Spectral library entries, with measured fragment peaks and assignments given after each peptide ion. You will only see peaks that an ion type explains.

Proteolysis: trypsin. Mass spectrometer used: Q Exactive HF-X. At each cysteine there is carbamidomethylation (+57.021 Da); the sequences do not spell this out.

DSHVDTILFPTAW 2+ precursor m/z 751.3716
110.072/28 [immonium H] 120.081/100 [immonium F] 159.092/18 [immonium W] 205.097/43 [y1] 276.134/22 [y2]
340.124/20 [b3] 377.182/21 [y3] 443.250/24 [internal-DTIL] 474.234/32 [y4] 655.267/29 [b6]
768.350/33 [b7] 881.433/45 [b8] 1028.503/27 [b9]
Estimated confidence: firm, 99%